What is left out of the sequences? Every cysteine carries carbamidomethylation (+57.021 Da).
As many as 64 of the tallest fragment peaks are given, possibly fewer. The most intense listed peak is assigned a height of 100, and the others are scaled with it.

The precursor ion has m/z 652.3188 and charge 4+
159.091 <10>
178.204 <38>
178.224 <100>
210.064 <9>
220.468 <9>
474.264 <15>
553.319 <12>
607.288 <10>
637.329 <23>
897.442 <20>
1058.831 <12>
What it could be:
1. SSSPELVTHLK[GG]WDDPYYDIAR - toss-up
Interpreted peaks:
  637.329 y5
  897.442 y7
  474.264 y4
  159.091 immonium W

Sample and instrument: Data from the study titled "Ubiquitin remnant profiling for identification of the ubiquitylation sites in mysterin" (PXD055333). The sample was taken from Homo sapiens. Conditions of this sample: strain: HEK293T; material: cells; genotype: mysterin RING finger and RZ finger mutant (H4014N/H4509A) overexpression; extract: K-ε-GG ubiquitin remnant peptide enrichment. Peptides were generated by digestion with trypsin. Measured on Orbitrap Fusion Lumos (HCD).